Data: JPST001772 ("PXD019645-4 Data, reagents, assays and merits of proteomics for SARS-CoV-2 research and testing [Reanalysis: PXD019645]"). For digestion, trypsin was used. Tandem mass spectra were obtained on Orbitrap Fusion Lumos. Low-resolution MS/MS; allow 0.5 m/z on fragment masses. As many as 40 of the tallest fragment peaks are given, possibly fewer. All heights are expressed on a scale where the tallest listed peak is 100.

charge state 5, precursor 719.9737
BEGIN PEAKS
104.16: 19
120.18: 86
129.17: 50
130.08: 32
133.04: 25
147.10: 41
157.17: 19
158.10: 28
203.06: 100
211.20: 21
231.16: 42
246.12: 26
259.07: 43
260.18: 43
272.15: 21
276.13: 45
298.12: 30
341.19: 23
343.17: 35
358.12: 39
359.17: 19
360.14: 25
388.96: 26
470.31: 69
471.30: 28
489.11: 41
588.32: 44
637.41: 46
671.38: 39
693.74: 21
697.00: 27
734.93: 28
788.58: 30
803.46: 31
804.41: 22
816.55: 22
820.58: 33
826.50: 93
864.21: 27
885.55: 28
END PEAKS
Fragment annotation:
ion	m/z
y(1) +K	147.10
y(4) +PLL	470.31
y(12)(2+)	693.74
y(18)(3+)	697.00
y(21)(3+) +DC(+57.02)L	826.50
y(22)(3+) +I	864.21
b(2) +MV	231.16
b(3) +E	360.14
b(4) +E	489.11
b(5) +V	588.32
y(1)-H2O	129.17
a(2)	203.06
M immonium	104.16
F immonium	120.18
y(4) M+1	471.30
Peptide candidates:
1. MVEEVFSNAIDC(+57.02)LSDEDKKLPQVEHVLPLLK | 0.90
Elemental formula: C159H259N39O51S2
Theoretical neutral mass: 3594.8314 Da
Intensity explained: 49%
Backbone bonds with an ion: 10 of 30
Precursor neutral mass: 3594.832 Da